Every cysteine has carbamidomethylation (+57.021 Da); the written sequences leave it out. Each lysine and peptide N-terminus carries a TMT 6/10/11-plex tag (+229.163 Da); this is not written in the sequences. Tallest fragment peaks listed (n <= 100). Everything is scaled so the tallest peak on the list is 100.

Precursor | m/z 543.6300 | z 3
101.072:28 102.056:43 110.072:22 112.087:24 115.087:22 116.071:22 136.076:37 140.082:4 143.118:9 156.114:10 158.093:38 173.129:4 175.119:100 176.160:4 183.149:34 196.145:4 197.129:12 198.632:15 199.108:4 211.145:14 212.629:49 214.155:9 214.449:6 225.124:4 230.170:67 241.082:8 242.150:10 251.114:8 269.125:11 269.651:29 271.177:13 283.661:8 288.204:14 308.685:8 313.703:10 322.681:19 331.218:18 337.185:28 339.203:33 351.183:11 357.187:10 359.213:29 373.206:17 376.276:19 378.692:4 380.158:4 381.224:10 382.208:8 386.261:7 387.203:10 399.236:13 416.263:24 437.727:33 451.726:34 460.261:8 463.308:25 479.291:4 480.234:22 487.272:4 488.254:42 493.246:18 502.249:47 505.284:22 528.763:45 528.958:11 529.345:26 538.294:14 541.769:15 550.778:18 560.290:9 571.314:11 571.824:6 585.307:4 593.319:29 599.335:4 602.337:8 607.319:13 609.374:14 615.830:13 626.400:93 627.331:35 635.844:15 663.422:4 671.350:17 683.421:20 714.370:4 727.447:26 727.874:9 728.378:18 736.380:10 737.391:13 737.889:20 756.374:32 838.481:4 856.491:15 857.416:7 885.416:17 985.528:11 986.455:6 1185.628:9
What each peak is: 175.119 = y1, 288.204 = y2, 416.263 = y3, 529.345 = y4, 626.400 = y5, 313.703 = y5++, 727.447 = y6, 856.491 = y7, 985.528 = y8, 571.314 = y9++, 635.844 = y10++, 359.213 = b1, 488.254 = b2, 322.681 = b3++, 387.203 = b4++, 451.726 = b5++, 502.249 = b6++, 550.778 = b7++, 607.319 = b8++, 671.350 = b9++, 158.093 = y1-NH3, 271.177 = y2-NH3, 399.236 = y3-NH3, 609.374 = y5-NH3, 838.481 = y7-H2O, 627.331 = b3-NH3, 756.374 = b4-NH3, 378.692 = b4-NH3++, 885.416 = b5-NH3, 986.455 = b6-NH3, 493.246 = b6-H2O++, 541.769 = b7-H2O++, 331.218 = a1, 460.261 = a2, 183.149 = internal-PI-CO, 199.108 = internal-TP, 211.145 = internal-PI, 214.155 = internal-IQ-CO, 242.150 = internal-IQ, 339.203 = internal-PIQ, 101.072 = imm. Q, 102.056 = imm. E, 112.087 = imm. R-NH3, 230.170 = intact tag
Putative IDs:
* EEREETPIQLR	fairly high, 90%
Mods: only the fixed ones; Chemical formula: C66[13C]4H118N19[15N]O24; Monoisotopic mass: 1627.8732 Da; Bonds covered: 10 of 10; Precursor neutral mass: 1627.868 Da

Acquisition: Species sampled: Mus musculus. Conditions of this sample: material: skeletal muscle. Proteins were subjected to digestion with trypsin. The instrument in this experiment was Q Exactive HF.